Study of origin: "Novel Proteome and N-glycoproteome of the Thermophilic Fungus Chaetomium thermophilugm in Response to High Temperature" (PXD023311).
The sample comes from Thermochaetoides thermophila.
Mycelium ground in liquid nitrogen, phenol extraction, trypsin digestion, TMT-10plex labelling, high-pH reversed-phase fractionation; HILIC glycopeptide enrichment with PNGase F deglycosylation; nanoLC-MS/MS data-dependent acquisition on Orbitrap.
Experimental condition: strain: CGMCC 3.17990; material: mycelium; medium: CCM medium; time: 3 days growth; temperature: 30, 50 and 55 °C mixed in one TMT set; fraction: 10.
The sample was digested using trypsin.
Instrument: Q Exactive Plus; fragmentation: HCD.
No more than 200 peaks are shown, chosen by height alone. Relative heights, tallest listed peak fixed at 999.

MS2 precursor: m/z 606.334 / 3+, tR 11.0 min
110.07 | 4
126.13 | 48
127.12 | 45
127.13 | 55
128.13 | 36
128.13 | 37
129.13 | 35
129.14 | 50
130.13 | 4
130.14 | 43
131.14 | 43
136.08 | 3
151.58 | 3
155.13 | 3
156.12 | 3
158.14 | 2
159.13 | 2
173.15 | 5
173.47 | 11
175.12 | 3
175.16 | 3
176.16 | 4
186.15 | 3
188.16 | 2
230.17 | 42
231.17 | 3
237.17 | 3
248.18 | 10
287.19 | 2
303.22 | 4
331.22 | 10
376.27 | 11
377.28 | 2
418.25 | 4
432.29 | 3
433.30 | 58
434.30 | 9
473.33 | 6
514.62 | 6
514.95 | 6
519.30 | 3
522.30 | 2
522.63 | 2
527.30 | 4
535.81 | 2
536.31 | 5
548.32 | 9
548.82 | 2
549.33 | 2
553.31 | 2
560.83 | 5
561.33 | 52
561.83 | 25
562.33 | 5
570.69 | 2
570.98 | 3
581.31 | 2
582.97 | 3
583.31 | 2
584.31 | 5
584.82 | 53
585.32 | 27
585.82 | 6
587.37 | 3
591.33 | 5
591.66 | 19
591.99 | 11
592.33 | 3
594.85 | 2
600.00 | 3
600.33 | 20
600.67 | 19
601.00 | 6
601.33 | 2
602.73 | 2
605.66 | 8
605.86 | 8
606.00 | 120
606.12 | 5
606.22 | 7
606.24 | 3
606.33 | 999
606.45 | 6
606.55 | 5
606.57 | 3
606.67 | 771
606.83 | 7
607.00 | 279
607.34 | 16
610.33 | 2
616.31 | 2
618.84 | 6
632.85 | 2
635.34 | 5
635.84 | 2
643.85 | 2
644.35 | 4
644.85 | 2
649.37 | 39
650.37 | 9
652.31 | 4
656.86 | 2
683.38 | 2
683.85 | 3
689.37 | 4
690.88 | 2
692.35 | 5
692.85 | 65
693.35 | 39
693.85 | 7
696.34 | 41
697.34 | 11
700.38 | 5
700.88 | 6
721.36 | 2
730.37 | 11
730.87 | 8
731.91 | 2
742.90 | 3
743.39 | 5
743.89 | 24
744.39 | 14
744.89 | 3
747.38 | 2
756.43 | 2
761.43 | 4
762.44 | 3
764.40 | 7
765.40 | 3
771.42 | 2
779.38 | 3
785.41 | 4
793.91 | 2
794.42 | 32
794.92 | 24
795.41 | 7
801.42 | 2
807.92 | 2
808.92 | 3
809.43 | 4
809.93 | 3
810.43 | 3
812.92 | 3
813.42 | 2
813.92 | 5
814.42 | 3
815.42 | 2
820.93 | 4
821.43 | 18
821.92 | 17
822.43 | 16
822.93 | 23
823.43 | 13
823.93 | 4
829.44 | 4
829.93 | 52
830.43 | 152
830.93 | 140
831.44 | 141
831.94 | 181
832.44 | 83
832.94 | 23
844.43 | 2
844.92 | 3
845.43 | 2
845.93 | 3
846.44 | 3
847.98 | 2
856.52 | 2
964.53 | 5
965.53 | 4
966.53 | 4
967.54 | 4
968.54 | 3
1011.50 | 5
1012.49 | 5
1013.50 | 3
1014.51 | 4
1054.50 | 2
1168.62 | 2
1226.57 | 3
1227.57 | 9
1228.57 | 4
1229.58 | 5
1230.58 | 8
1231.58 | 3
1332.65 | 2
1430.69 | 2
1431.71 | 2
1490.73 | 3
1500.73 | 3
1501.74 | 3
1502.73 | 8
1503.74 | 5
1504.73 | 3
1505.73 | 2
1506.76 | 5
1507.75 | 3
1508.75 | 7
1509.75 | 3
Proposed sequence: (tmt)-TSYDK(tmt)DTDGK(tmt) (prob. 99%)
Theoretical neutral mass: 1815.9823 Da; Intensity explained: 44%; Protein match: L-type lectin-like domain-containing protein (CTHT_0023750, G0S517)
Labelled peaks: [(126.13, "reporter ion"), (127.12, "reporter ion"), (127.13, "reporter ion"), (128.13, "reporter ion"), (128.13, "reporter ion"), (129.13, "reporter ion"), (129.14, "reporter ion"), (130.13, "reporter ion"), (130.14, "reporter ion"), (131.14, "reporter ion"), (136.08, "imm(Y)"), (230.17, "cleaved tag"), (231.17, "cleaved tag M+1"), (303.22, "a1"), (331.22, "b1"), (376.27, "y1"), (377.28, "y1 M+1"), (418.25, "b2"), (433.30, "y2"), (434.30, "y2 M+1"), (527.30, "b5^2+"), (548.32, "y3"), (549.33, "y3 M+1"), (553.31, "a3"), (561.33, "y6^2+"), (561.83, "y6^2+ M+1"), (562.33, "y6^2+ M+2"), (581.31, "b3"), (584.82, "b6^2+"), (585.32, "b6^2+ M+1"), (585.82, "b6^2+ M+2"), (600.33, "precursor-H2O^3+"), (600.67, "precursor-H2O^3+ M+1"), (601.00, "precursor-H2O^3+ M+2"), (601.33, "precursor-H2O^3+ M+3"), (606.33, "precursor^3+"), (610.33, "y7-NH3^2+"), (618.84, "y7^2+"), (635.34, "b7^2+"), (635.84, "b7^2+ M+1"), (649.37, "y4"), (650.37, "y4 M+1"), (683.85, "b8-H2O^2+"), (689.37, "int. DK(tmt)DT"), (692.85, "b8^2+"), (693.35, "b8^2+ M+1"), (693.85, "b8^2+ M+2"), (696.34, "b4"), (697.34, "b4 M+1"), (700.38, "y8^2+"), (700.88, "y8^2+ M+1"), (721.36, "b9^2+"), (743.89, "y9^2+"), (744.39, "y9^2+ M+1"), (744.89, "y9^2+ M+2"), (764.40, "y5"), (765.40, "y5 M+1"), (1168.62, "b6")]